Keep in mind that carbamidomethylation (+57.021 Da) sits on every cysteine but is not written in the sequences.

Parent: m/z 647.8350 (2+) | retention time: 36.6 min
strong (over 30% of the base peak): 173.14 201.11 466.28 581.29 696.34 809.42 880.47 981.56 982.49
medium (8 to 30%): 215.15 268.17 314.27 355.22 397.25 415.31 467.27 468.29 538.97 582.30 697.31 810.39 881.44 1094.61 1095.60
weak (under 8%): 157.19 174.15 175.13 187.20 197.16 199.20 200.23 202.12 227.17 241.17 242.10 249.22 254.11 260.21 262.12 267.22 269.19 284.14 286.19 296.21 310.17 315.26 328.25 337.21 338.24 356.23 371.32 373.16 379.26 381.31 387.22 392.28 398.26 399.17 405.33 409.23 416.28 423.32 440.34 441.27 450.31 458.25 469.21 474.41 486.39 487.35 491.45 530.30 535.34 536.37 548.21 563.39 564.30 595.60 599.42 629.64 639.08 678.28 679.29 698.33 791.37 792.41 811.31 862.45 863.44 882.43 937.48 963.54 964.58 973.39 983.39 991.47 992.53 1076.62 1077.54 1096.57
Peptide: SLLTAIDN[+0.9840]GFSR 95%
Modifications: deamidation on N8; Calculated monoisotopic mass: 1293.6565 Da; Precursor mass error: -0.8 ppm; Bond coverage: 9 of 11; Neutral mass: 1293.655 Da; Order not fixed by the main ion series: S1-L2, F10-S11
Fragment matches:
173.14  a_2
175.13  y_1
201.11  b_2
286.19  a_3
296.21  b_3-H2O
314.27  b_3
397.25  b_4-H2O
398.26  b_4-H2O M+1
405.33  y_7++
409.23  y_3
415.31  b_4
416.28  b_4 M+1
458.25  a_5
466.28  y_4
467.27  y_4 M+1
468.29  b_5-H2O
469.21  b_5-H2O M+1
486.39  b_5
487.35  b_5 M+1
538.97  y_10-H2O++
563.39  y_5-H2O
581.29  y_5
582.30  y_5 M+1
599.42  b_6
678.28  y_6-H2O
679.29  y_6-NH3
696.34  y_6
697.31  y_6 M+1
791.37  y_7-H2O
809.42  y_7
810.39  y_7 M+1
862.45  y_8-H2O
880.47  y_8
881.44  y_8 M+1
963.54  y_9-H2O
981.56  y_9
982.49  y_9 M+1
1076.62  y_10-H2O
1094.61  y_10
1095.60  y_10 M+1

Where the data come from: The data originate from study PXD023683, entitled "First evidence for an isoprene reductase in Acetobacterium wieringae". Sample conditions: organism: enrichment culture (Acetobacterium wieringae and Comamonas sp.); material: cells; medium: H2/bicarbonate minimal medium; treatment: isoprene; time: 10 days. The peptides result from digestion with trypsin. Recorded with HCD fragmentation (instrument: Orbitrap Fusion Lumos). Expect fragment mass errors of up to 0.5 m/z.